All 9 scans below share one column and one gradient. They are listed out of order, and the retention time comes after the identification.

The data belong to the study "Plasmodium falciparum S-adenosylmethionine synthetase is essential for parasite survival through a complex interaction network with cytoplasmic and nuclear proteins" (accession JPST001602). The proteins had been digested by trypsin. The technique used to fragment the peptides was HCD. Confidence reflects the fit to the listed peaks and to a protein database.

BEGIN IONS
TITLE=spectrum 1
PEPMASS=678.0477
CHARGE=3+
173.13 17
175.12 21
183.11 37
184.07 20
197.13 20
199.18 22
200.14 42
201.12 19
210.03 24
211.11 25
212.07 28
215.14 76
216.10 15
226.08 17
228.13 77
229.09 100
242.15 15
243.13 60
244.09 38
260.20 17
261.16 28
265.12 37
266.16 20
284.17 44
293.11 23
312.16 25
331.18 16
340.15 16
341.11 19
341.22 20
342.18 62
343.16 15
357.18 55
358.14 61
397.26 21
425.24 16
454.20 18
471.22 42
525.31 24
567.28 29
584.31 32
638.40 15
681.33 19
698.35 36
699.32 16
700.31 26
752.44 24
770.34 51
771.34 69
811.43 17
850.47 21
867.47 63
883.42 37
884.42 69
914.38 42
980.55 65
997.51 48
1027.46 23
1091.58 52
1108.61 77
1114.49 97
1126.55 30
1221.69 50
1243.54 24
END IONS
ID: INEINNLIQIDNIQIHK (prob. 0.99)
Peak annotations:
* 228.13 = b2
* 1108.61 = y9
* 980.55 = y8
* 867.47 = y7
* 342.18 = internal INN
* 357.18 = b3
* 1091.58 = y9-17
* 1221.69 = y10
* 284.17 = y2
* 471.22 = internal NEIN
* 200.14 = a2
* 698.35 = b6
* 584.31 = b5
* 567.28 = b5-17
* 211.11 = b2-17
* 525.31 = y4
* 752.44 = y6
* 397.26 = y3
* 266.16 = y2-18
* 341.22 = internal NLI
* 811.43 = b7
* 340.15 = b3-17
* 638.40 = y5
* 343.16 = internal IDN
RT (min): 34.6

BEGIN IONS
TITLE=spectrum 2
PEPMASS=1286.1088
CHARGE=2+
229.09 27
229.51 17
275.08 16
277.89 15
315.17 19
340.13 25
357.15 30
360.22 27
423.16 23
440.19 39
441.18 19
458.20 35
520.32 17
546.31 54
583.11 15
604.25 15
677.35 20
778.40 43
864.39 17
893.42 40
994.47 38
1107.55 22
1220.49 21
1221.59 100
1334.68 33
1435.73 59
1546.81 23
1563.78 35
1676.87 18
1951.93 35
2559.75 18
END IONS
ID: NNQTYNC[Carbamidomethyl]LQTINLTDTMWNVK (prob. 0.99)
Peak annotations:
* 1221.59 = y10
* 1435.73 = y12
* 546.31 = y4
* 778.40 = y6
* 893.42 = y7
* 440.19 = b4-18
* 994.47 = y8
* 1563.78 = y13
* 458.20 = b4
* 1334.68 = y11
* 357.15 = b3
* 360.22 = y3
* 229.09 = b2
* 340.13 = b3-17
* 1107.55 = y9
* 1220.49 = b10-17
* 1676.87 = y14
* 275.08 = internal NC[Carbamidomethyl]
RT (min): 37.8

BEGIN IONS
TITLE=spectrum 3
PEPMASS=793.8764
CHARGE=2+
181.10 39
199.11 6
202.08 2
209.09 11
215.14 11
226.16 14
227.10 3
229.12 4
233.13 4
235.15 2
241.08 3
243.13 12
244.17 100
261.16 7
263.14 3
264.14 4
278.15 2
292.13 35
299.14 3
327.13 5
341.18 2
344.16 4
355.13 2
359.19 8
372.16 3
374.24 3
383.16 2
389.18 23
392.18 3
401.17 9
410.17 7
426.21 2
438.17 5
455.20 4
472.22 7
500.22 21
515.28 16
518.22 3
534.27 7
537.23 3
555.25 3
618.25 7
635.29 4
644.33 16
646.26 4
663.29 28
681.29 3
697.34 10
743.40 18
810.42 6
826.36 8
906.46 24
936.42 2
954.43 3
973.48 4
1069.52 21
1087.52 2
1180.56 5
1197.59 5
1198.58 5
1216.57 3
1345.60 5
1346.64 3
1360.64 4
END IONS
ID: EPYQYYVEGVDPK (prob. 0.99)
Peak annotations:
* 244.17 = y2
* 292.13 = internal YQ
* 663.29 = b5-18
* 906.46 = y8
* 389.18 = internal PYQ
* 1069.52 = y9
* 500.22 = b4-18
* 743.40 = y7
* 515.28 = y5
* 644.33 = y6
* 226.16 = y2-18
* 209.09 = b2-18
* 401.17 = internal EGVD
* 359.19 = y3
* 618.25 = internal YQYY
* 199.11 = a2
* 1180.56 = y10-17
* 1197.59 = y10
* 327.13 = internal YY
* 455.20 = internal YQY
* 264.14 = internal YQ-28
* 1360.64 = y11
* 229.12 = internal VE
* 518.22 = b4
* 263.14 = internal YV
* 392.18 = internal YVE
* 372.16 = b3-18
* 299.14 = internal YY-28
* 227.10 = b2
* 681.29 = b5
* 235.15 = internal YV-28
* 341.18 = y3-18
* 426.21 = internal YYV
RT (min): 26.9

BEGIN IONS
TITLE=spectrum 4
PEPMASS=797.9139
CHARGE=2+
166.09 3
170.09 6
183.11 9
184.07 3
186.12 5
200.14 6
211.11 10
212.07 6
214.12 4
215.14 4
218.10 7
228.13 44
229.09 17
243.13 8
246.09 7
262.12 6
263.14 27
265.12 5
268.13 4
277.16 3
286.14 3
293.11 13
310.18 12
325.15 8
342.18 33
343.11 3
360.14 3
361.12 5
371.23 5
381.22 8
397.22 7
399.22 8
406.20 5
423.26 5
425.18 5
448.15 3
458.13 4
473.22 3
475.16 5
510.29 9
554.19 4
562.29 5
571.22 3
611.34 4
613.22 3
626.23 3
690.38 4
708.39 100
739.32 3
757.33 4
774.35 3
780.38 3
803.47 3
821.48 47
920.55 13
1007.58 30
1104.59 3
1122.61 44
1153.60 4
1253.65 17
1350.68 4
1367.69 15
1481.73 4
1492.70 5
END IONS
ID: INNMDSVLPTSLYK (prob. 0.99)
Peak annotations:
* 708.39 = y6
* 821.48 = y7
* 228.13 = b2
* 1122.61 = y10
* 342.18 = b3
* 1007.58 = y9
* 1253.65 = y11
* 229.09 = internal NN
* 1367.69 = y12
* 920.55 = y8
* 310.18 = y2
* 211.11 = b2-17
* 510.29 = y4
* 399.22 = internal LPTS
* 325.15 = b3-17
* 218.10 = internal NM-28
* 246.09 = internal NM
* 200.14 = a2
* 562.29 = internal PTSLY
* 361.12 = internal NMD
* 423.26 = y3
* 475.16 = internal NNMD
* 268.13 = internal PTS-18
* 690.38 = y6-18
* 1481.73 = y13
* 611.34 = y5
* 360.14 = internal NNM
* 803.47 = y7-18
* 277.16 = internal LY
* 448.15 = internal NMDS
* 1104.59 = y10-18
* 286.14 = internal PTS
* 473.22 = b4
* 774.35 = b7
* 571.22 = b5-17
RT (min): 33.2

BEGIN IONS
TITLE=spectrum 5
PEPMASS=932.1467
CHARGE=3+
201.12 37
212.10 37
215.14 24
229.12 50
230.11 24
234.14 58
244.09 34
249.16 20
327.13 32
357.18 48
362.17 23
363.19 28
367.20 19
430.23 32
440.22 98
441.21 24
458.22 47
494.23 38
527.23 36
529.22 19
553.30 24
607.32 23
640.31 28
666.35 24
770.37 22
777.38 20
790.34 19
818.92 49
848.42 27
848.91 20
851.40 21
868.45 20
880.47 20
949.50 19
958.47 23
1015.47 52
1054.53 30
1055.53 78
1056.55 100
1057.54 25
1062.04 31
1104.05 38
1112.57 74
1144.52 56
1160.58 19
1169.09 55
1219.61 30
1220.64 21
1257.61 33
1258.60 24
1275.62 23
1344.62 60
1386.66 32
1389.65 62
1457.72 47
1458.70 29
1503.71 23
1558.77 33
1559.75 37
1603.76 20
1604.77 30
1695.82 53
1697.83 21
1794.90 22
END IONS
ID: LDQTITSIQVHTLSIEGTSYLMESK (prob. 0.99)
Peak annotations:
* 440.22 = b4-18
* 1112.57 = y20^2
* 1344.62 = y12
* 234.14 = y2
* 1144.52 = y10
* 1169.09 = y21^2
* 1695.82 = y15
* 1015.47 = y9
* 229.12 = b2
* 357.18 = b3
* 1457.72 = y13
* 458.22 = b4
* 494.23 = y4
* 1104.05 = y20-17^2
* 201.12 = a2
* 212.10 = internal QT-18
* 244.09 = internal DQ
* 1257.61 = y11
* 1558.77 = y14
* 430.23 = a4
* 1062.04 = y19^2
* 1219.61 = y22^2
* 363.19 = y3
* 848.42 = y15^2
* 553.30 = b5-18
* 230.11 = internal QT
* 215.14 = internal TI
* 607.32 = y5
* 958.47 = y8
* 770.37 = y6
* 1794.90 = y16
* 1160.58 = y21-17^2
Probably mixed in: FSLEDNTPAFVIC[Carbamidomethyl]YGK (2+, m/z 930.95): y3 367.20, y4 527.23, y5 640.31, y9 1054.53
RT (min): 36.8

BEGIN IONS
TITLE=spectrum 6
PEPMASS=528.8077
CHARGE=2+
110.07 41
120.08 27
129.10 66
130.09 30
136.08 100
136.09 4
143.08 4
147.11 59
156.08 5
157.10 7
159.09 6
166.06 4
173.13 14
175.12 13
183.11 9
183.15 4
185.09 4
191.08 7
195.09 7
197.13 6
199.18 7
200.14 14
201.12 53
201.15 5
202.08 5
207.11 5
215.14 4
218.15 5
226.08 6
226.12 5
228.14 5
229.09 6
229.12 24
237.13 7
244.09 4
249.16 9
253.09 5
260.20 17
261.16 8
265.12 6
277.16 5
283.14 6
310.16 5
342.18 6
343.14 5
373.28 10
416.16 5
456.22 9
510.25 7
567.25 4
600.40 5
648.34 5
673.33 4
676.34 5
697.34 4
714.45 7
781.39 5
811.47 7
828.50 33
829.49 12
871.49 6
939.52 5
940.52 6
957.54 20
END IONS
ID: VENNNLLLK (prob. 0.99)
Peak annotations:
* 129.10 = y1-18
* 147.11 = y1
* 201.12 = a2
* 828.50 = y7
* 130.09 = y1-17
* 229.12 = b2
* 957.54 = y8
* 260.20 = y2
* 373.28 = y3
* 456.22 = internal NNNL
* 714.45 = y6
* 811.47 = y7-17
* 940.52 = y8-17
* 342.18 = internal NNL
* 939.52 = y8-18
* 343.14 = internal NNN
* 600.40 = y5
RT (min): 24.2

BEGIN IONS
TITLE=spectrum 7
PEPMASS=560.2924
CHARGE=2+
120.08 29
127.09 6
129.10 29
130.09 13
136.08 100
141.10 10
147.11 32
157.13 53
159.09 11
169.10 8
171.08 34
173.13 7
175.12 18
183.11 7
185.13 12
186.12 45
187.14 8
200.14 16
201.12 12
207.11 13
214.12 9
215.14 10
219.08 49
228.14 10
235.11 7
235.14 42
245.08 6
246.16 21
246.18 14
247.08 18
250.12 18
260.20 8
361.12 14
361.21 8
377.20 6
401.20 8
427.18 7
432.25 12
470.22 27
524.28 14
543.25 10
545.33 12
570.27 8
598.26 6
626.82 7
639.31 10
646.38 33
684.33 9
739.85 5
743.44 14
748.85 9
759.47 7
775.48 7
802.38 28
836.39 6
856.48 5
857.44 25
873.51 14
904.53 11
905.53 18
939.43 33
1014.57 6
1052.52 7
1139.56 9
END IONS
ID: DMNITIADVK (prob. 0.99)
Peak annotations:
* 219.08 = a2
* 646.38 = y6
* 147.11 = y1
* 129.10 = y1-18
* 247.08 = b2
* 361.12 = b3
* 873.51 = y8
* 246.18 = y2
* 130.09 = y1-17
* 545.33 = y5
* 432.25 = y4
* 401.20 = internal TIAD
* 361.21 = y3
* 759.47 = y7
* 856.48 = y8-17
Probably mixed in: ALEDLSIHYDYSVR (3+, m/z 560.95): y1 175.12, b2 185.13, y4 524.28, y5 639.31, y6 802.38, y7 939.43, y8 1052.52, y9 1139.56
RT (min): 29.2

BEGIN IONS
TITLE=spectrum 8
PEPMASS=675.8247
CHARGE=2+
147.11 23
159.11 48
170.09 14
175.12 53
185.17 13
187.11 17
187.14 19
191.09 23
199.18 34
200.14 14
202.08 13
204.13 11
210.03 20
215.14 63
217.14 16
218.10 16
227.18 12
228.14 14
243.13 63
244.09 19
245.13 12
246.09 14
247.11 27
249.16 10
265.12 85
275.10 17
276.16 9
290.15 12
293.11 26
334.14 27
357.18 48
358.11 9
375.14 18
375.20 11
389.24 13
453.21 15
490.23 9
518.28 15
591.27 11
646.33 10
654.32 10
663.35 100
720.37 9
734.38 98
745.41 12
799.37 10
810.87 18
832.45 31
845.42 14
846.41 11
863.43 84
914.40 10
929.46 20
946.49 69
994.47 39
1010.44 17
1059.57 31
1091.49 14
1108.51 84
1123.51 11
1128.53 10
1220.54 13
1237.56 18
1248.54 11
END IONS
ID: IENMEAPIYDR (prob. 0.99)
Peak annotations:
* 663.35 = y5
* 734.38 = y6
* 863.43 = y7
* 1108.51 = y9
* 215.14 = a2
* 243.13 = b2
* 175.12 = y1
* 357.18 = b3
* 994.47 = y8
* 244.09 = internal EN
* 1237.56 = y10
* 375.14 = internal ENM
* 218.10 = internal NM-28
* 453.21 = y3
* 246.09 = internal NM
* 845.42 = y7-18
* 1091.49 = y9-17
* 1220.54 = y10-17
* 290.15 = y2
* 846.41 = y7-17
* 646.33 = y5-17
RT (min): 25.1

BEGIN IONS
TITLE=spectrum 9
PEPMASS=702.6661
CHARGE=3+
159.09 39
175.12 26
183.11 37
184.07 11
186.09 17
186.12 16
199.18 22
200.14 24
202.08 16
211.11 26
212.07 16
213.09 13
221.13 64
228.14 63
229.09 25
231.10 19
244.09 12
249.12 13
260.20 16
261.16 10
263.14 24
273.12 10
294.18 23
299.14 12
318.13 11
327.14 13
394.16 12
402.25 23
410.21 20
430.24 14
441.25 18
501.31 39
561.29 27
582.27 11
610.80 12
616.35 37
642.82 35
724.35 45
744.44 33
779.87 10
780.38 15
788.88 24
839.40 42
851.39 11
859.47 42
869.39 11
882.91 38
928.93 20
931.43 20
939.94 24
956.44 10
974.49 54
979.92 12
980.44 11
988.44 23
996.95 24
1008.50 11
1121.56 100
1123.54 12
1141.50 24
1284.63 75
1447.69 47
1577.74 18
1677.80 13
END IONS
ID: INNSTEYYFDDKDVLNR (prob. 0.99)
Peak annotations:
* 1121.56 = y9
* 1284.63 = y10
* 228.14 = b2
* 974.49 = y8
* 1447.69 = y11
* 724.35 = y11^2
* 839.40 = y13^2
* 859.47 = y7
* 501.31 = y4
* 882.91 = y14^2
* 616.35 = y5
* 642.82 = y10^2
* 744.44 = y6
* 561.29 = y9^2
* 211.11 = b2-17
* 175.12 = y1
* 229.09 = internal NN
* 996.95 = y16^2
* 200.14 = a2
* 939.94 = y15^2
* 788.88 = y12^2
* 988.44 = y16-17^2
* 402.25 = y3
* 931.43 = y15-17^2
* 231.10 = internal TE
* 202.08 = internal NS
* 780.38 = y12-18^2 13C
* 430.24 = y7^2
* 213.09 = internal TE-18
* 1677.80 = y13
* 327.14 = internal YY
* 299.14 = internal YY-28
* 394.16 = internal TEY
* 184.07 = internal NS-18
* 318.13 = internal STE
* 779.87 = y12-18^2
RT (min): 27.4